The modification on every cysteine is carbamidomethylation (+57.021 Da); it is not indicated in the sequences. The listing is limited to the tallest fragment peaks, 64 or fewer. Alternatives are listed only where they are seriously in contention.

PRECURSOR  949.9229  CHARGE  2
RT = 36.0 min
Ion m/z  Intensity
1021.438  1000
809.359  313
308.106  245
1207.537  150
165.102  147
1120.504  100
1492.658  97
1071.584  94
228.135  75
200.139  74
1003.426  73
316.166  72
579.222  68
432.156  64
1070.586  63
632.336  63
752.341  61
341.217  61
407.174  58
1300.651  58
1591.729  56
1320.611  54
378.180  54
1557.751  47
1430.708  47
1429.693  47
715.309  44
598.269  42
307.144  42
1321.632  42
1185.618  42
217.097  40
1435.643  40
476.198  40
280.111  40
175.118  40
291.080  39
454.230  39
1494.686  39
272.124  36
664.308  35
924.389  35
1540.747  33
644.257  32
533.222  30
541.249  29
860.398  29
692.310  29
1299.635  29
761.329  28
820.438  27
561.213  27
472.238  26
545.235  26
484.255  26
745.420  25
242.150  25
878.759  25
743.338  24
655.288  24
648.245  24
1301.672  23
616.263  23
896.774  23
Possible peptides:
* FCVGDLSVPDGPGGYACK	99%
Molecular formula: C82H123N21O27S2
Precursor error: -1.4 ppm
Share of listed intensity explained: 63%
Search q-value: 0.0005
Precursor neutral mass: 1897.831 Da
Specificity: one end was not made by the enzyme
Stretches of unproven order: F1-C2, C17-K18
Marked peaks: y2 = 307.144, y3 = 378.180, y4 = 541.249, y5 = 598.269, y6 = 655.288, y7 = 752.341, y8 = 809.359, y9 = 924.389, y10 = 1021.438, y11 = 1120.504, y12 = 1207.537, y13 = 1320.611, y14 = 1435.643, y15 = 1492.658, y16 = 1591.729, b2 = 308.106, b3 = 407.174, b5 = 579.222, b6 = 692.310, y10-H2O = 1003.426, b5-H2O = 561.213, b7-H2O = 761.329, b8-H2O = 860.398, a2 = 280.111, a6 = 664.308, VGD internal = 272.124, CVGD internal = 432.156

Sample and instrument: Sample from Nicotiana benthamiana. For digestion, trypsin was used. Spectra were acquired by HCD fragmentation; the instrument was Q Exactive.